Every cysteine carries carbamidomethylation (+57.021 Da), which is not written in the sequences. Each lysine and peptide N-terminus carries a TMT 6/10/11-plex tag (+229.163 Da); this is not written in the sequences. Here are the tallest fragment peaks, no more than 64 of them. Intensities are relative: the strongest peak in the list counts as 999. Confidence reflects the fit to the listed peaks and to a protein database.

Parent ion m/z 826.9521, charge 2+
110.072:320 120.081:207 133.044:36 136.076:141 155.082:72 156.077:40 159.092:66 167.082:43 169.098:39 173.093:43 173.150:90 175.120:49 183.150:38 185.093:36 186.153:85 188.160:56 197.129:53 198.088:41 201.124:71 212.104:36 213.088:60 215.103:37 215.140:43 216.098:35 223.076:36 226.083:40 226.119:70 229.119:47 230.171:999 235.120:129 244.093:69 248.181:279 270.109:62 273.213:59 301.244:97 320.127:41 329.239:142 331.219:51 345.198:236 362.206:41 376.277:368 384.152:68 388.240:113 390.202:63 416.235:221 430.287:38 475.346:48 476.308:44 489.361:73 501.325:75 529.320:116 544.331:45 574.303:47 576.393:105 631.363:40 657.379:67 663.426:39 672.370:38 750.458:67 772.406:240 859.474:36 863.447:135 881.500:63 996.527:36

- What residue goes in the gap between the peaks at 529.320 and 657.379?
  Between the peaks lies a gap of 128.059, matching glutamine (Q), for which the residue mass is 128.059.

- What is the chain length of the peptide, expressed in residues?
  11 residues.

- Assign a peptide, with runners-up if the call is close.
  {"DALQN(+0.98)MSSSLK": "99%"}

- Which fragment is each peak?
  230.171 cleaved tag, 345.198 b1, 376.277 y1, 388.240 a2, 416.235 b2, 489.361 y2, 501.325 a3, 529.320 b3, 576.393 y3, 657.379 b4, 663.426 y4, 750.458 y5, 772.406 b5, 881.500 y6, 996.527 y7

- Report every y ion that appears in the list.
  y1, y2, y3, y4, y5, y6 and y7.

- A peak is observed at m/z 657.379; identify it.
  At m/z 657.379 the ion is b4, which denotes the first 4 residues (DALQ), charge 1+.

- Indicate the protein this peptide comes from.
  Prominin-1 (Prom1, O54990), residues 269 to 279.

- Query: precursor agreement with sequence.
  Since the calculated m/z is 826.9501, the error works out to +2.4 ppm.